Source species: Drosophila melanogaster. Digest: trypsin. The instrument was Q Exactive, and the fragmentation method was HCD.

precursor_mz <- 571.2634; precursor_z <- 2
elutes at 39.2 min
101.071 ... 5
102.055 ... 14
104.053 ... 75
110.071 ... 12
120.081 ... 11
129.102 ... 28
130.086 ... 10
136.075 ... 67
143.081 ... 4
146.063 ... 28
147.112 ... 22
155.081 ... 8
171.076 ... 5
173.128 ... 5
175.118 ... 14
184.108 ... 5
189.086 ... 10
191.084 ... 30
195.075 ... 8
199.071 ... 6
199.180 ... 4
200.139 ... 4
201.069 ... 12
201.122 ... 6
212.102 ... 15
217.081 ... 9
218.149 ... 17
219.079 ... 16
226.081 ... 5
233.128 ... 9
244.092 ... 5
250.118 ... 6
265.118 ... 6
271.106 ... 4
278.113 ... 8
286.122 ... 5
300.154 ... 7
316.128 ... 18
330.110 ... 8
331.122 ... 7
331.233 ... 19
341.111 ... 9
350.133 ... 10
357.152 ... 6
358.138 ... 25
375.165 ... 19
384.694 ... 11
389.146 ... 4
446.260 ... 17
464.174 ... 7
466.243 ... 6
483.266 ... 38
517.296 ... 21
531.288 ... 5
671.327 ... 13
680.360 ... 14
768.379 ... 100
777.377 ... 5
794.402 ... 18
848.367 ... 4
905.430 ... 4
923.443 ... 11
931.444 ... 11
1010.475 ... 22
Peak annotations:
* 104.053 = imm M
* 136.075 = imm Y
* 191.084 = a2
* 129.102 = y1-H2O
* 1010.475 = y9
* 147.112 = y1
* 517.296 = y5
* 331.233 = y3
* 794.402 = y7
* 218.149 = y2
* 446.260 = y4
* 219.079 = b2
* 680.360 = y6
* 102.055 = imm E
* 201.069 = b2-H2O
* 923.443 = y8
* 189.086 = SE-CO internal
* 130.086 = y1-NH3
* 350.133 = YAD internal
* 217.081 = SE internal
* 330.110 = b3-H2O
* 278.113 = NY internal
* 331.122 = SEN internal
* 464.174 = NYAD internal
* 300.154 = ADL internal
* 201.122 = y2-NH3
* 250.118 = NY-CO internal
* 199.071 = SE-H2O internal
* 777.377 = y7-NH3
* 244.092 = EN internal
* 226.081 = EN-H2O internal
* 905.430 = y8-H2O
* 200.139 = y2-H2O
Rank 1: MSENYADLAK
Confidence: 99%
Matched intensity: 56%
Measured neutral mass: 1140.512 Da
Order not fixed by the main ion series: none